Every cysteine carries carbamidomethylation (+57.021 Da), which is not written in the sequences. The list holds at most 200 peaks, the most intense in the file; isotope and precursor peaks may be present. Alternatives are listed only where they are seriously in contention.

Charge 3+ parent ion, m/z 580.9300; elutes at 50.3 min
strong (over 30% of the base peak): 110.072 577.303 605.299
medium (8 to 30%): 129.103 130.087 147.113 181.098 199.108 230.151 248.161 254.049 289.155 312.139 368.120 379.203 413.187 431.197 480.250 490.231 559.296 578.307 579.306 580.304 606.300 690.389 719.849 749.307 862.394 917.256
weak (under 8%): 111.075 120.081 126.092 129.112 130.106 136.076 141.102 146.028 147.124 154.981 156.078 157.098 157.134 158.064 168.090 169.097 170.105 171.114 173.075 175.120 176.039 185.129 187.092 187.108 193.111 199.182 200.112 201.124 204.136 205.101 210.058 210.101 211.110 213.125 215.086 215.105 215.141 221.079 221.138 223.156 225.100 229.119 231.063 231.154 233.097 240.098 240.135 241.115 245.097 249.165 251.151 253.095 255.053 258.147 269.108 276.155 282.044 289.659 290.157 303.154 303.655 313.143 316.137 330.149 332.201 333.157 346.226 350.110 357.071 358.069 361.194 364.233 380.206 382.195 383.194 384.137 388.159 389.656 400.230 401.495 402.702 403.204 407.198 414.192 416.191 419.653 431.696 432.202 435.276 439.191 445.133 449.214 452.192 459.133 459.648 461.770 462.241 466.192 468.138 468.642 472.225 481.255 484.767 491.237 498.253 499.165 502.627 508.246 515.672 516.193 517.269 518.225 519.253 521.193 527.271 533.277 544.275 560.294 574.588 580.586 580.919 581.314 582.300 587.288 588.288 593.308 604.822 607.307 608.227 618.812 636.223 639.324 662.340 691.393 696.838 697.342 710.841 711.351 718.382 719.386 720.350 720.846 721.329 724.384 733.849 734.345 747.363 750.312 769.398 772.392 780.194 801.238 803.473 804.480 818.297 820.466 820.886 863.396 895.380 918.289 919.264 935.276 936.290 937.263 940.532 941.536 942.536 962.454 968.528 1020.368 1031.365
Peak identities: 147.11: y1 | 248.16: y2 | 379.20: y3 | 480.25: y4 | 577.30: y5 | 289.16: y5 2+ | 690.39: y6 | 803.47: y7 | 940.53: y8 | 604.82: y10 2+ | 662.34: y11 2+ | 719.85: y12 2+ | 129.10: y1-H2O | 130.09: y1-NH3 | 230.15: y2-H2O | 361.19: y3-H2O | 181.10: y3-H2O 2+ | 462.24: y4-H2O | 559.30: y5-H2O | 710.84: y12-H2O 2+ | 171.11: internal PT-CO | 187.11: internal VD-CO | 199.11: internal PT | 205.10: internal TM-CO | 215.09: internal TM-H2O | 215.11: internal VD | 223.16: internal HL-CO | 225.10: internal DH-CO | 231.06: internal DD | 233.10: internal TM | 241.12: internal HM-CO | 251.15: internal HL | 253.10: internal DH | 269.11: internal HM | 312.14: internal PTM-H2O | 330.15: internal PTM | 364.23: internal HLI | 368.12: internal DDH | 382.20: internal MHL | 384.14: internal DHM | 431.20: internal PTMT | 499.17: internal DDHM | 519.25: internal HMHL | 521.19: internal DHMH | 110.07: imm(H) | 111.08: imm(H) M+1 | 130.11: y1-H2O M+1 | 200.11: internal PT M+1 | 231.15: y2-H2O M+1 | 249.17: y2 M+1 | 289.66: y5 2+ M+1 | 313.14: internal PTM-H2O M+1 | 380.21: y3 M+1 | 432.20: internal PTMT M+1 | 481.26: y4 M+1 | 560.29: y5-H2O M+1 | 578.31: y5 M+1 | 579.31: y5 M+2 | 691.39: y6 M+1 | 720.35: y12 2+ M+1 | 720.85: y12 2+ M+2 | 804.48: y7 M+1 | 941.54: y8 M+1 | 942.54: y8 M+2
Proposed peptide: (+43.01)-CVDDHMHLIPTMTK, 0.90
Chemical formula: C72H117N21O23S3
Mass error: -6.4 ppm
Intensity explained: 55%
Bond coverage: 11 of 13
Protein's organism: Homo sapiens
Measured neutral mass: 1739.768 Da
Residues whose order the peaks leave open: C1-V2, H5-M6

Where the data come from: Sample source (organism): Homo sapiens. The peptides come from proteins digested with trypsin. Ions fragmented via HCD.